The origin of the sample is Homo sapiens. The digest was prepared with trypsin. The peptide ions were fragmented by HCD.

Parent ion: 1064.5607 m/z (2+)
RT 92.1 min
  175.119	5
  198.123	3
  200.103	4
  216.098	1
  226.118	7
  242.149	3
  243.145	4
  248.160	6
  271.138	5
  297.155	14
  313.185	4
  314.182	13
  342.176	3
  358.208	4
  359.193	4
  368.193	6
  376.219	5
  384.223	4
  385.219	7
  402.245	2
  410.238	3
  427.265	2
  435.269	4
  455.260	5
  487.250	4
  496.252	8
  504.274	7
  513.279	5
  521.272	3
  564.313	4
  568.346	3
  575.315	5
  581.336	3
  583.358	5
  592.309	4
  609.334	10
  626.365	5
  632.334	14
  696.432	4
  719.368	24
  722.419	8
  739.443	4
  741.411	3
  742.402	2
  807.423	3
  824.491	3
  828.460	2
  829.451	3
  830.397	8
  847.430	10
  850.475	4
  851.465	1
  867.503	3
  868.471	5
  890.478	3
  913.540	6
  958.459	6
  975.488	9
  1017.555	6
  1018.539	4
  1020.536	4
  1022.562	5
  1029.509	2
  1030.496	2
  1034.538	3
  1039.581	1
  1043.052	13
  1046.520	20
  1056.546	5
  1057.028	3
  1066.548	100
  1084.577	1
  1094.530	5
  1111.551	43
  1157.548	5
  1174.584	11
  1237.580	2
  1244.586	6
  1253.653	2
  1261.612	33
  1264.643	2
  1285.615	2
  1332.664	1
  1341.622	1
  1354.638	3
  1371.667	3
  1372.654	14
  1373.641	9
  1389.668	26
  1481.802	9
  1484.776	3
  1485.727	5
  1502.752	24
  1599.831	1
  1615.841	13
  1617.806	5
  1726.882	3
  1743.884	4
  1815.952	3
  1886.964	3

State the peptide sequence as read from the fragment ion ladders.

Precursor: m/z 1064.5607; charge: 2+; neutral mass: 2127.107 Da.

y series read C-terminus first; origin at water plus a proton (19.018):
y2 248.160: +229.142 = a gap that may be K + T (this step gives no order)
y3 376.219: +128.059 = Q
y4 504.274: +128.055 = Q
y5 575.315: +71.041 = A
y6 632.334: +57.019 = G
y7 719.368: +87.034 = S
y8 847.430: +128.062 = Q
y9 975.488: +128.058 = Q
y10 1046.520: +71.032 = A
y11 1174.584: +128.064 = Q
y12 1261.612: +87.028 = S
y13 1389.668: +128.056 = Q
y14 1502.752: +113.084 = L/I
y15 1615.841: +113.089 = L/I
y16 1743.884: +128.043 = Q
Mass difference, last y ion to MH+: 384.23 = an unresolved gap

b ladder from the N-terminus, baseline proton = 1.007:
b2 243.145: +242.138 = a gap that may be E + L/I, or K + N (this step gives no order)
b3 314.182: +71.037 = A
b4 385.219: +71.037 = A
b5 513.279: +128.060 = Q
b6 626.365: +113.086 = L/I
b7 739.443: +113.078 = L/I
b8 867.503: +128.060 = Q

Reading, N- to C-terminus: [242.138 Da]AAQLLQSQAQQSGAQQ[229.142 Da] (unresolved stretches are given as masses). L = Leu or Ile.

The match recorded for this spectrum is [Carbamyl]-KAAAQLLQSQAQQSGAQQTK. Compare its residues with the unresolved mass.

[Carbamyl]-KA accounts for the 242.138 gap (calc. 242.138).
TK accounts for the 229.142 gap (calc. 229.143).
Whole peptide: calculated 2127.103 Da, measured 2127.107.

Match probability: 99%
Marked peaks:
1261.612 → y12
1389.668 → y13
719.368 → y7
1502.752 → y14
1046.520 → y10
1372.654 → y13-17
632.334 → y6
297.155 → b3-17
1615.841 → y15
314.182 → b3
1174.584 → y11
609.334 → b6-17
847.430 → y8
975.488 → y9
830.397 → y8-17
496.252 → b5-17
722.419 → b7-17
385.219 → b4
504.274 → y4
226.118 → b2-17
1244.586 → y12-17
248.160 → y2
958.459 → y9-17
368.193 → b4-17
376.219 → y3
626.365 → b6
1157.548 → y11-17
271.138 → int. AAQ
575.315 → y5
513.279 → b5
1485.727 → y14-17
384.223 → int. AAQL
850.475 → b8-17
739.443 → b7
243.145 → b2
359.193 → y3-17
200.103 → int. AQ
1743.884 → y16
313.185 → int. AQL
358.208 → y3-18
487.250 → y4-17
1726.882 → y16-17
1371.667 → y13-18
867.503 → b8
242.149 → int. QL
342.176 → int. AAAQ
216.098 → int. QS